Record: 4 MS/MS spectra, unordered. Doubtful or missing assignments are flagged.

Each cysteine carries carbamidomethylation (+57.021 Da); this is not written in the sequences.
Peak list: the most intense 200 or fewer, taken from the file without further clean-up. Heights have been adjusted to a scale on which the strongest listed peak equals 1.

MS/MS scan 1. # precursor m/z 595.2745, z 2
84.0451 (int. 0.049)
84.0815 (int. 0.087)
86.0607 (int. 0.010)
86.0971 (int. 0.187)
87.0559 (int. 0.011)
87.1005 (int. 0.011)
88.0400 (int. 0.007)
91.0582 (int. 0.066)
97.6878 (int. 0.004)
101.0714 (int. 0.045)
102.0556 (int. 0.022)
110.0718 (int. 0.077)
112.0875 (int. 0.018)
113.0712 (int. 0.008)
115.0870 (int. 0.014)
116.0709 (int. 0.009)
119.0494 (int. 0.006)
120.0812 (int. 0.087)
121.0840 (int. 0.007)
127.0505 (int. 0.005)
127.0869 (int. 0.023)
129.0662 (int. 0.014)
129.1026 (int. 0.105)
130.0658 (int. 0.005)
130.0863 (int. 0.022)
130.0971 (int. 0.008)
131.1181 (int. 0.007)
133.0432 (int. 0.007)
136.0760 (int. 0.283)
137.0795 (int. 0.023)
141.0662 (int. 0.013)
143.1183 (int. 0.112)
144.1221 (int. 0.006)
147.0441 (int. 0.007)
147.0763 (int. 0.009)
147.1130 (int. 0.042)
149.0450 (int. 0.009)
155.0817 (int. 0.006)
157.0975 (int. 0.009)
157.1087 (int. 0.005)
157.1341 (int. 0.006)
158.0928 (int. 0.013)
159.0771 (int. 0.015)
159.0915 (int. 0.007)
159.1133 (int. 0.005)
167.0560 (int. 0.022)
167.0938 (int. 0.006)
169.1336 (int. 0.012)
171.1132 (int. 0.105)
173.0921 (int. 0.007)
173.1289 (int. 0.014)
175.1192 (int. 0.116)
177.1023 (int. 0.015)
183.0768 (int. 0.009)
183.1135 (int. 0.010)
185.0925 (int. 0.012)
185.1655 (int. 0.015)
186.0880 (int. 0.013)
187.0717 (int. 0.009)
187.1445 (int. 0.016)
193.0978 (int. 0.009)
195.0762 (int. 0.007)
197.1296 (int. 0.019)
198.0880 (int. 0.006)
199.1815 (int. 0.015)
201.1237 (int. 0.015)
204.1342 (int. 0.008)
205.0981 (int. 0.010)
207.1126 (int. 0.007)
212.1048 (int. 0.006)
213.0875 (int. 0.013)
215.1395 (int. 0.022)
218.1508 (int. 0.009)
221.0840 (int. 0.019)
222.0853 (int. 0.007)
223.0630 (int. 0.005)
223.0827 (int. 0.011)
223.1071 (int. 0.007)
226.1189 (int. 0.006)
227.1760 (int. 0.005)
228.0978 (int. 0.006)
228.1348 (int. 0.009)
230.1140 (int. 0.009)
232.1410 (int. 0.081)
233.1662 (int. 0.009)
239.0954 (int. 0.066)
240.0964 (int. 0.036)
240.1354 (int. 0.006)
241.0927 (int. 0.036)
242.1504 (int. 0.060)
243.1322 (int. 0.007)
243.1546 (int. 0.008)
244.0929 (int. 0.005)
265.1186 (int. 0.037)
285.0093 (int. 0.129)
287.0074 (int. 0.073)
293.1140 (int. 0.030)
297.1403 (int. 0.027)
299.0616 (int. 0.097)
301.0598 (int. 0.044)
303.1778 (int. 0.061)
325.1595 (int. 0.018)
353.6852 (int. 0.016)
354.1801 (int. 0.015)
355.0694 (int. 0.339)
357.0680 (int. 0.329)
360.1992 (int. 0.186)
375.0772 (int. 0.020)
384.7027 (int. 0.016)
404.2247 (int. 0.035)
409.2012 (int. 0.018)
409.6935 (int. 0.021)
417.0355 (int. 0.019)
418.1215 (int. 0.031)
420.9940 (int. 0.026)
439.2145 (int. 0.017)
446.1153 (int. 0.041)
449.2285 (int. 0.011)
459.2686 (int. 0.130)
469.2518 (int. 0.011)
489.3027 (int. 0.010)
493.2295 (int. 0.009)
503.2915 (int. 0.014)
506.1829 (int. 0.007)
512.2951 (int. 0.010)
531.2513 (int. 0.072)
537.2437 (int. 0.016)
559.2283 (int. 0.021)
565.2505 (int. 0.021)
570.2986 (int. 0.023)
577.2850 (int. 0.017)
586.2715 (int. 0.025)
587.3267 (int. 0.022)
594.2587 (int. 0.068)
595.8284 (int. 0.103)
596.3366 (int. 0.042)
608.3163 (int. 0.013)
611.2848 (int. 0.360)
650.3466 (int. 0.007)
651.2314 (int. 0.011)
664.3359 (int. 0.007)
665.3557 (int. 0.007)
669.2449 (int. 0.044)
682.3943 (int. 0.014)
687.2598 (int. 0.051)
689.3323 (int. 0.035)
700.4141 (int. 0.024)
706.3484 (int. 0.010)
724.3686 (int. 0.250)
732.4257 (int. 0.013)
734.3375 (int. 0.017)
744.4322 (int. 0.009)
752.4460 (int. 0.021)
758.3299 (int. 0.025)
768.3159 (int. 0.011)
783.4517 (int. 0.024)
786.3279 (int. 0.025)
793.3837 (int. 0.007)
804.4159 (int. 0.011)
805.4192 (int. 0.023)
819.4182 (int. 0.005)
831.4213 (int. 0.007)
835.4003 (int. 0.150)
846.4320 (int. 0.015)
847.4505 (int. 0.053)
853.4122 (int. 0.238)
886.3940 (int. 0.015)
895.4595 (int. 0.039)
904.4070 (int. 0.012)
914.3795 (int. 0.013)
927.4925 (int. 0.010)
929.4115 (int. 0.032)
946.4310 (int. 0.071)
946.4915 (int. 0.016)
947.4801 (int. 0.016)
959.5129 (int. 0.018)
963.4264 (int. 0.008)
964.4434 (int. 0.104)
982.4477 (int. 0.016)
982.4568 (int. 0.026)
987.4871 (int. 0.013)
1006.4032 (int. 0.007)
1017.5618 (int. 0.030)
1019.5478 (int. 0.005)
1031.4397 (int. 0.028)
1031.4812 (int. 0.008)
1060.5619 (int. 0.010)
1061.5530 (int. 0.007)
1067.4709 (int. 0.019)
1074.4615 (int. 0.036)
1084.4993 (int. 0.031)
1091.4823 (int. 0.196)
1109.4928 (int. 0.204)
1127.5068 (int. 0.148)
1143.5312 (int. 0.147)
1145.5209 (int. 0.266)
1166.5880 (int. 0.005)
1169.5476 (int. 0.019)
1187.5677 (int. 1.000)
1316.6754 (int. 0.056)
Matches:
- YEELQVTAGR with an aluminium ion in place of three protons (+23.958 Da); the site is not settled [40%]
Marked peaks:
84.0451  Imm-E-18
86.0971  Imm-L/I
87.1005  Imm-L/I M+1
101.0714  Imm-Q
102.0556  Imm-E
112.0875  Imm-R-17
136.0760  Imm-Y
137.0795  Imm-Y M+1
157.1087  y1-18
158.0928  y1-17
175.1192  y1
232.1410  y2
265.1186  a2
293.1140  b2
303.1778  y3
404.2247  y4
418.1215  a3
446.1153  b3
503.2915  y5
586.2715  p-18^2
669.2449  b5-18
687.2598  b5
744.4322  y7
758.3299  a6
768.3159  b6-18
786.3279  b6

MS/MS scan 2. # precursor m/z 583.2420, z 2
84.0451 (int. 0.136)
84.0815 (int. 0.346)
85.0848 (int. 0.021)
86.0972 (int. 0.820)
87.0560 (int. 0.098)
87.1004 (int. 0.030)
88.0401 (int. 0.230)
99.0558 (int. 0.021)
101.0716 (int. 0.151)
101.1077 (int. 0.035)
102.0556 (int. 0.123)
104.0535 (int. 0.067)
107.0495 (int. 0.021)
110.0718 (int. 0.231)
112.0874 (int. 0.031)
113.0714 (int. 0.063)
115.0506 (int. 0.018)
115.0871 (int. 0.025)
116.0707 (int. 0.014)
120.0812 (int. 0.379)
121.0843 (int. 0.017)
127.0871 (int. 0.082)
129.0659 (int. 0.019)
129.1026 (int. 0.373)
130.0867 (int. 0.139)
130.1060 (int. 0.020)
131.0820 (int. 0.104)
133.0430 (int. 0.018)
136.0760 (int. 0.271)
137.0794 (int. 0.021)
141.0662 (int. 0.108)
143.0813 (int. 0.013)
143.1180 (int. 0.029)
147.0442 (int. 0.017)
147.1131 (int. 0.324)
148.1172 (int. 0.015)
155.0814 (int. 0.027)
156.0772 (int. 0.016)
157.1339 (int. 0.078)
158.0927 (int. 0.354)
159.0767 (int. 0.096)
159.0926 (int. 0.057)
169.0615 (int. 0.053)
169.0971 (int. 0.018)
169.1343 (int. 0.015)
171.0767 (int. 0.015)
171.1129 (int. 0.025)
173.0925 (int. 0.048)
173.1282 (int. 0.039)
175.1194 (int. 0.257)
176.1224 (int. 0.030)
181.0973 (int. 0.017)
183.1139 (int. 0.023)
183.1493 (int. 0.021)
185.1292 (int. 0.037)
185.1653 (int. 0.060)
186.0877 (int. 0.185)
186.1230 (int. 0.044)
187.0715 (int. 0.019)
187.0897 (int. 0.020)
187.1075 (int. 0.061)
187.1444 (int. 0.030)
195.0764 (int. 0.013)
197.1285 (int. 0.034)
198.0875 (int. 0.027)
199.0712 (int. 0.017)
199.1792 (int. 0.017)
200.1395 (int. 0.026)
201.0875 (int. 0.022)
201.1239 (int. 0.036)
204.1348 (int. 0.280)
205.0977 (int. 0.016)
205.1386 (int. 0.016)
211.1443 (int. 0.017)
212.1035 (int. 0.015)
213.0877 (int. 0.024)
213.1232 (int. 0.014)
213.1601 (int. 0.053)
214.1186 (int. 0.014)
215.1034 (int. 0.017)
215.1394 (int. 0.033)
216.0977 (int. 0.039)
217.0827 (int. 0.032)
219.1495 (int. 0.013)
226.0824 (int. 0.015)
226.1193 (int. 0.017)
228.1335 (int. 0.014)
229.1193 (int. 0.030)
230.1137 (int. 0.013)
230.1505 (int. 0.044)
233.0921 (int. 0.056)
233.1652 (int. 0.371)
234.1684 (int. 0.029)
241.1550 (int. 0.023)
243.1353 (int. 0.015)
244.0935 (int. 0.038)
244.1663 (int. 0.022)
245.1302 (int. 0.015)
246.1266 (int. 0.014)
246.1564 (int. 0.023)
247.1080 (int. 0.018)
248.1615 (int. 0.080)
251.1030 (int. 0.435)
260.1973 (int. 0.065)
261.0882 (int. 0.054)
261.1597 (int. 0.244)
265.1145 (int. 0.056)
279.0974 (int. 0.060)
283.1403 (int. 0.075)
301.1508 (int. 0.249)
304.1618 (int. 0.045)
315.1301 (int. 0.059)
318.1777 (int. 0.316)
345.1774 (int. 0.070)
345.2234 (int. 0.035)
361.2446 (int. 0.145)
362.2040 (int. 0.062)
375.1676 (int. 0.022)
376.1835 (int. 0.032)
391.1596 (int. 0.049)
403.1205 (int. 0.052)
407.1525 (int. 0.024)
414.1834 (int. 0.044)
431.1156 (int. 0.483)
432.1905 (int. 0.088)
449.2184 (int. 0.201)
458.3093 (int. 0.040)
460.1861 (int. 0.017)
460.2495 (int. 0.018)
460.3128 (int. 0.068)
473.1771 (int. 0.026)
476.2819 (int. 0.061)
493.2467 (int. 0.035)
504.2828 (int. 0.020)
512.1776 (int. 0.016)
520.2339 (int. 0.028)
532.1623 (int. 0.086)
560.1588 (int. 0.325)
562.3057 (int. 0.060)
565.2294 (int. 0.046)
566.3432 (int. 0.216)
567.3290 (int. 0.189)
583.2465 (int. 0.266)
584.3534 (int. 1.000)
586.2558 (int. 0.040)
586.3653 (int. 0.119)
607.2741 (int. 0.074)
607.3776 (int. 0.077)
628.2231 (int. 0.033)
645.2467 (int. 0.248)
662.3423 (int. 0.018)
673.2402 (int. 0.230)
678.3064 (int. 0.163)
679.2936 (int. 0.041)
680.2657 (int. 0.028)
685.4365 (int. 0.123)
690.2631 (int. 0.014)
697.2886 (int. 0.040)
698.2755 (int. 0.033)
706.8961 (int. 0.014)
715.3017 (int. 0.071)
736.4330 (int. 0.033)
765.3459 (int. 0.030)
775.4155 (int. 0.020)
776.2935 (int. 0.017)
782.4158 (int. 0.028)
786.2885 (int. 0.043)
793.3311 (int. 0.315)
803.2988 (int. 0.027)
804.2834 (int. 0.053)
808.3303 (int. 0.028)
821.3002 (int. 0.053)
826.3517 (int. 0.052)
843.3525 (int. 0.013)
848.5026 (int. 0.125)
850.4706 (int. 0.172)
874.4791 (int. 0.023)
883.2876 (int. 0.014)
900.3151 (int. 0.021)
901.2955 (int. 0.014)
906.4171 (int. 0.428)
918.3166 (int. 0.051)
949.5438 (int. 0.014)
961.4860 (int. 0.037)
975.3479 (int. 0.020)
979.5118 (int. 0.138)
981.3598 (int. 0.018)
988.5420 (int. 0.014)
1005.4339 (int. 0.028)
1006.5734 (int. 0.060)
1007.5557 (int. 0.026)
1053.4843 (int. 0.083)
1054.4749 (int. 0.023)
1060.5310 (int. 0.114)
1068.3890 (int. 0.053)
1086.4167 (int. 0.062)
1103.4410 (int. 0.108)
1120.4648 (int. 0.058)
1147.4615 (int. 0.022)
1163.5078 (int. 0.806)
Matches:
- DYQELMNTK plus an aluminium ion in place of three protons (+23.958 Da), site not determined [75%]
Marked peaks:
84.0451  Imm-Q-17
84.0815  Imm-K-17
85.0848  Imm-K-17 M+1
86.0972  Imm-L/I
87.0560  Imm-N
87.1004  Imm-L/I M+1
88.0401  a1
101.0716  Imm-Q
101.1077  Imm-K
104.0535  Imm-M
129.1026  y1-18
130.0867  y1-17
130.1060  y1-18 M+1
136.0760  Imm-Y
137.0794  Imm-Y M+1
147.1131  y1
148.1172  y1 M+1
230.1505  y2-18
248.1615  y2
251.1030  a2
261.0882  b2-18
279.0974  b2
345.1774  y3-17
362.2040  y3
407.1525  b3
493.2467  y4
512.1776  internal E(al)LMN
532.1623  a4
560.1588  b4
583.2465  p^2
645.2467  a5
673.2402  b5
804.2834  b6
900.3151  b7-18
901.2955  b7-17
918.3166  b7

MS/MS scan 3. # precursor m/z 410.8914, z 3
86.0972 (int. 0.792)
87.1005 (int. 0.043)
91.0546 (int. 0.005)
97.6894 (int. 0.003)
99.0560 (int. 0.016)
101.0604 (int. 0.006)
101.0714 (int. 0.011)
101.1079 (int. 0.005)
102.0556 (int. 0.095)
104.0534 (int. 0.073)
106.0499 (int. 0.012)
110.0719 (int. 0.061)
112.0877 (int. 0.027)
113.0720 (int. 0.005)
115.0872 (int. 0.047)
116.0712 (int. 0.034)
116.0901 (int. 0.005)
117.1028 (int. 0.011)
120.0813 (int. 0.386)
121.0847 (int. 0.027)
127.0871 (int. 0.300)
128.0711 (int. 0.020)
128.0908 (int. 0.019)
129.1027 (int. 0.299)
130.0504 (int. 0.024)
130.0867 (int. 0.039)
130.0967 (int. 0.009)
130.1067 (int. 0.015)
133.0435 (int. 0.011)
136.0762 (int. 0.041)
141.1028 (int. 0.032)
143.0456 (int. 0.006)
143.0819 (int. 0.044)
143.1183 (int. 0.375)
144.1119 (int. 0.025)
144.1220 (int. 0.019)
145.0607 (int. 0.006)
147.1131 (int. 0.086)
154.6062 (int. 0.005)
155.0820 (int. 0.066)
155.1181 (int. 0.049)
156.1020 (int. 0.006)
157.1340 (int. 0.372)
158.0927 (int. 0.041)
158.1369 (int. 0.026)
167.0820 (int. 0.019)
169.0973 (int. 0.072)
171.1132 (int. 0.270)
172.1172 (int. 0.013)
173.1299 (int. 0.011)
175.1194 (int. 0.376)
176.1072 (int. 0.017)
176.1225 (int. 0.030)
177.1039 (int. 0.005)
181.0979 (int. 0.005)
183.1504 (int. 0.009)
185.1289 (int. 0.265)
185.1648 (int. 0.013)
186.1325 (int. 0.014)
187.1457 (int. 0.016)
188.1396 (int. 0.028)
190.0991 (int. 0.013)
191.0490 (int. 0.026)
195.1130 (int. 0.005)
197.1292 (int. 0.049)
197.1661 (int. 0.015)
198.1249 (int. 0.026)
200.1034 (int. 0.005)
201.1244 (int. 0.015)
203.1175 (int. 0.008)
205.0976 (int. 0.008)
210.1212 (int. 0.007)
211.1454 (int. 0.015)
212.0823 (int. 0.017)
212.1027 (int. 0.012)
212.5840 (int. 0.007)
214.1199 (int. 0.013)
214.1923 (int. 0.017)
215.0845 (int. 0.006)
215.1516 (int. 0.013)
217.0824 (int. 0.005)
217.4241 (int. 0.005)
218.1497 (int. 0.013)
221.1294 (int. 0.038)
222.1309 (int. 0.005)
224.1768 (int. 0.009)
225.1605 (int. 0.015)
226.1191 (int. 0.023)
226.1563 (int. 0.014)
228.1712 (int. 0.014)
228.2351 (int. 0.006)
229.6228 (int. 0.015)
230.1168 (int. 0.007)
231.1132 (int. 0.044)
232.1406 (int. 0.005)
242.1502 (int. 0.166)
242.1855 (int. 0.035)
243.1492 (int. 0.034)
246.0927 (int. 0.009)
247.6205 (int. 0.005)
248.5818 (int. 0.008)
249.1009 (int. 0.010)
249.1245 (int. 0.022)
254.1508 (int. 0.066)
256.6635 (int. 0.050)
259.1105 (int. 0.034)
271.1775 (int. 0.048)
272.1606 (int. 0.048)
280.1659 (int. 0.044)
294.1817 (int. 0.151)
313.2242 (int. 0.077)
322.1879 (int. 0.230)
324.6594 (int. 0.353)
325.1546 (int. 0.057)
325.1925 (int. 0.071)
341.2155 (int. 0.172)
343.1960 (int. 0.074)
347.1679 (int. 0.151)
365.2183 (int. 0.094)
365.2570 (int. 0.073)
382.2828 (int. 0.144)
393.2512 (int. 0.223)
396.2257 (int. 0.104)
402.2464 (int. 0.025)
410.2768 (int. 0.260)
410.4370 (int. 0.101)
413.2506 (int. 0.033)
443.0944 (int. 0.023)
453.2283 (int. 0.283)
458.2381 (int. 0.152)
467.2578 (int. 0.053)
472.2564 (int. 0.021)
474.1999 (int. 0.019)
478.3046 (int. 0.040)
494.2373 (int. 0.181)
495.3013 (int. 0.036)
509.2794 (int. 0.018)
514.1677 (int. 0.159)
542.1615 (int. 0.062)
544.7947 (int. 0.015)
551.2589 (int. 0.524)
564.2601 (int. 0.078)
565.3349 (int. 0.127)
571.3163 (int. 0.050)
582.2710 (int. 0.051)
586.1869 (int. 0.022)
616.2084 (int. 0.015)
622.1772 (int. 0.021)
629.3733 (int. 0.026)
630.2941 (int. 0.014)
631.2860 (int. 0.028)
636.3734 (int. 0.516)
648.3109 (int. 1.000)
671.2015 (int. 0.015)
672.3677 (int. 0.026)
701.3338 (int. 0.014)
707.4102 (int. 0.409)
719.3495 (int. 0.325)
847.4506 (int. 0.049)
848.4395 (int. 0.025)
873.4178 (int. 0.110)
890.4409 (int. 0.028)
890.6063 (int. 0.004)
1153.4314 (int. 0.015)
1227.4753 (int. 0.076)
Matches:
- VAAVK(carb)APGFGDR [90%]
Mods: carbamylation on K5
Chemical formula: C54H87N17O16
Bonds covered: 9 of 11
Marked peaks:
112.0877  Imm-R-17
120.0813  Imm-F
121.0847  Imm-F M+1
143.1183  a2
144.1220  a2 M+1
158.0927  y1-17
171.1132  b2
172.1172  b2 M+1
175.1194  y1
176.1225  y1 M+1
226.1191  internal APG
242.1502  b3
247.6205  y4^2
256.6635  b5^2
313.2242  a4
324.6594  y6^2
341.2155  b4
347.1679  y3
413.2506  internal AAVK(carb)
474.1999  internal PGFGD
494.2373  y4
551.2589  y5
630.2941  y6-18
631.2860  y6-17
648.3109  y6
701.3338  y7-18
719.3495  y7
873.4178  y8-17

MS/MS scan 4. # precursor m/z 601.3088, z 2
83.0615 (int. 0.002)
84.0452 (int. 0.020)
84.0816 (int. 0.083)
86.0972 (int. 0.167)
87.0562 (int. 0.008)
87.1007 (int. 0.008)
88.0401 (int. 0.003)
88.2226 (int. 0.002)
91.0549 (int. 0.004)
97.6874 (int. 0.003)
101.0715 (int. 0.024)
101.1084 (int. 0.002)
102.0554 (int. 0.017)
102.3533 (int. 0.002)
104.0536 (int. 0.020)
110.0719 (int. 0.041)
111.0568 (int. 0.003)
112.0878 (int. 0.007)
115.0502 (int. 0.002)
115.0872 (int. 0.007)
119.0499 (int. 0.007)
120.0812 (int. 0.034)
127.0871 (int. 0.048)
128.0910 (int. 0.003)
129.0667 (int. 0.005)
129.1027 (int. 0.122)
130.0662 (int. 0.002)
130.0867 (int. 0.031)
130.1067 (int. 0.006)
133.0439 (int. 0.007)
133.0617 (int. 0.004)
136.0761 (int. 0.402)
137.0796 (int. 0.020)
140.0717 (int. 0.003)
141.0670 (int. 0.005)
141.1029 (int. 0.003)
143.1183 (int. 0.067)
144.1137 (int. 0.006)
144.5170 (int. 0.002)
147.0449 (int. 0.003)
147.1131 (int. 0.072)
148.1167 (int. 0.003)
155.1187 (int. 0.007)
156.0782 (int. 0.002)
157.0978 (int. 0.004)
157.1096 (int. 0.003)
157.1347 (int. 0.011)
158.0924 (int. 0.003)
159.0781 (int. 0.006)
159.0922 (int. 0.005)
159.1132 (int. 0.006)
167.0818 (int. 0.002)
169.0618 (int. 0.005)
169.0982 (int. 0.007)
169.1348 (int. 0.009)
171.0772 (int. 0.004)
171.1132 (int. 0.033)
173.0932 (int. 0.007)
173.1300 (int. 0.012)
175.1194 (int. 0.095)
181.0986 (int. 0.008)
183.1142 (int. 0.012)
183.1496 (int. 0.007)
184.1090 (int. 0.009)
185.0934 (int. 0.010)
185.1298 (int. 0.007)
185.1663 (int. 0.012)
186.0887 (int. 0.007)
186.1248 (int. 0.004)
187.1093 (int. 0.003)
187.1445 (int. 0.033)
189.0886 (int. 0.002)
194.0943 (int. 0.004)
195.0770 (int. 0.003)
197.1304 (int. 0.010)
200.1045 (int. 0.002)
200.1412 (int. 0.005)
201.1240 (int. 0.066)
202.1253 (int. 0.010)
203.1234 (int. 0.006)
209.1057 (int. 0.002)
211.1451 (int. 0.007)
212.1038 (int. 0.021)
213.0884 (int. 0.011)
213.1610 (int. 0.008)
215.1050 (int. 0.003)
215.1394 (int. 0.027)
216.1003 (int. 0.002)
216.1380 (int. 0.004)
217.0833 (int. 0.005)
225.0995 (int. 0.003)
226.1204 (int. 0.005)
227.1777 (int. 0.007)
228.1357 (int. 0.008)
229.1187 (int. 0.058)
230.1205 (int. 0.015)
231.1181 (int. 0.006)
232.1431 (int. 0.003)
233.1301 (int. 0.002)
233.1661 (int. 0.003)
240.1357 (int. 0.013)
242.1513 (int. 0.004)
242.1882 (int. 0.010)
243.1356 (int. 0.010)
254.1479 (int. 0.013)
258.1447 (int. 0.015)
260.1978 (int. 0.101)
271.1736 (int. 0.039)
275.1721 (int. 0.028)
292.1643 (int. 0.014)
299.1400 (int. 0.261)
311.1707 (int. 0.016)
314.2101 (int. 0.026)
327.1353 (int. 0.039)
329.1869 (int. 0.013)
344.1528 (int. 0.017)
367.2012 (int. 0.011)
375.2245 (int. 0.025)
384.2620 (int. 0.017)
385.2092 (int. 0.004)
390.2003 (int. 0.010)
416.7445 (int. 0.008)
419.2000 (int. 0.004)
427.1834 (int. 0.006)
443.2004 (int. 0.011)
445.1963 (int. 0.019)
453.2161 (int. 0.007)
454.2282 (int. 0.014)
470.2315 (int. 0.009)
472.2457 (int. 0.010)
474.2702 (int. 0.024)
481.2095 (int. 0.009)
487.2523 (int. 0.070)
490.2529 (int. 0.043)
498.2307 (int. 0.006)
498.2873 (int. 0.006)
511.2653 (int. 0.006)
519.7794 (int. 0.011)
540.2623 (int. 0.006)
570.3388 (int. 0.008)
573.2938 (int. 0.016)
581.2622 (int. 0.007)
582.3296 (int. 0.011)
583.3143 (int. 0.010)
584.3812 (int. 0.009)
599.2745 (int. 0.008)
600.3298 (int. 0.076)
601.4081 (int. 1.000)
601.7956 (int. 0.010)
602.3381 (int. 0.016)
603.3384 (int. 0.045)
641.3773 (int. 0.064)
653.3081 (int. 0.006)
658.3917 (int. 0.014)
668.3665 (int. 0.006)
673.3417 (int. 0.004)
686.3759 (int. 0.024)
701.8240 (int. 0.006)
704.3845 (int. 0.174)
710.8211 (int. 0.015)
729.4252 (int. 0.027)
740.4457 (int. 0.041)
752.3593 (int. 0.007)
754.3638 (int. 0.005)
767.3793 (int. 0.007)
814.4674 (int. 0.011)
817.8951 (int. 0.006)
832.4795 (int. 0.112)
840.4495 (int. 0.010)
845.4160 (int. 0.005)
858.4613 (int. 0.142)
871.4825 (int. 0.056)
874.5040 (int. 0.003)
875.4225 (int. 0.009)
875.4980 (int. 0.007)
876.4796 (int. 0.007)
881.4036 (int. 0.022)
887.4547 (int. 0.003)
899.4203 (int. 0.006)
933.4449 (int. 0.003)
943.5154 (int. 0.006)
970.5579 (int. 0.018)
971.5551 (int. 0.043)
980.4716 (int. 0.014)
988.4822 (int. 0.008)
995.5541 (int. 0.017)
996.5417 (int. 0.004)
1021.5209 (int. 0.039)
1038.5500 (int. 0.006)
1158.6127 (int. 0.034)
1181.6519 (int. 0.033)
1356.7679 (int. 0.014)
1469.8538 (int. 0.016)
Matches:
- (carb)-YYKTIDDLK [45%]
- YYK(carb)TIDDLK [35%]
Marked peaks, assuming the first:
84.0816  Imm-K-17
86.0972  Imm-L/I
87.1007  Imm-L/I M+1
88.0401  Imm-D
101.1084  Imm-K
129.1027  y1-18
130.0867  y1-17
130.1067  y1-18 M+1
136.0761  Imm-Y
137.0796  Imm-Y M+1
147.1131  y1
148.1167  y1 M+1
242.1882  y2-18
260.1978  y2
375.2245  y3
416.7445  y7^2
445.1963  internal TIDD
472.2457  y4-18
481.2095  b3-17
490.2529  y4
603.3384  y5
686.3759  y6-18
704.3845  y6
814.4674  y7-18
832.4795  y7

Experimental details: The sample comes from Enterobacter cloacae. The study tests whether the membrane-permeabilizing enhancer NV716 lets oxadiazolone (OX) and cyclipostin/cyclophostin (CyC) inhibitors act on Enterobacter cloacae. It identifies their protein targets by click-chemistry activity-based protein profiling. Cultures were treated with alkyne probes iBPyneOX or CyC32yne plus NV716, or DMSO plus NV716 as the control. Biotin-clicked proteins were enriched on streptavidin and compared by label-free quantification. The peptides come from proteins digested with trypsin. Tandem mass spectra were obtained on Q Exactive Plus. Peaks come from MaxQuant's processed lists, in which most multiply charged fragments are given as 1+.